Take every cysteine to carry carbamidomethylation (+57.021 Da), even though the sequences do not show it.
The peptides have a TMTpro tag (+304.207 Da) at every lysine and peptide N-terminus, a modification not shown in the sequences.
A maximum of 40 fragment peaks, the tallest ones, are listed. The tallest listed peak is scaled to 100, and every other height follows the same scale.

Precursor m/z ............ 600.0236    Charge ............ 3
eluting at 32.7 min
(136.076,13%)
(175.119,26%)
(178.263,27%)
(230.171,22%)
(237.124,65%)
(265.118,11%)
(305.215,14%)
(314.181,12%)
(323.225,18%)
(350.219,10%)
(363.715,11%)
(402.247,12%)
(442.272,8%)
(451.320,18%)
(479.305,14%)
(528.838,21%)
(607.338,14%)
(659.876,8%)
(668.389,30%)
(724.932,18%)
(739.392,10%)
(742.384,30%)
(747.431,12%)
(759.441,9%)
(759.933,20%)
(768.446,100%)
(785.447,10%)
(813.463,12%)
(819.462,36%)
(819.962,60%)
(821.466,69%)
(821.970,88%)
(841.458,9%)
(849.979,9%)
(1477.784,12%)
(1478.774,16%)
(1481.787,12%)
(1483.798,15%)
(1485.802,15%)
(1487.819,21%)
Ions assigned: 175.12 is y_1, 402.25 is y_3, 742.38 is y_6, 841.46 is y_7, 479.31 is b_3 2+, 528.84 is b_4 2+, 136.08 is Imm-Y, 305.22 is whole tag
Match: YGKVPNENIR
Match probability: 90%
Share of listed intensity explained: 15%
Protein: Histone-lysine N-methyltransferase Smyd1 (Smyd1, P97443)
Protein positions: 96-105
Precursor neutral mass: 1797.049 Da
Residues the ladder does not order: Y1-K3, P5-E7, N8-I9

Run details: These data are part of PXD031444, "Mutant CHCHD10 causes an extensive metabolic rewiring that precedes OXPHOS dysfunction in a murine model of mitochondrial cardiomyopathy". The specimen is from Mus musculus. Sample conditions: material: heart. Digested with trypsin. Measured on Orbitrap Fusion Lumos (HCD).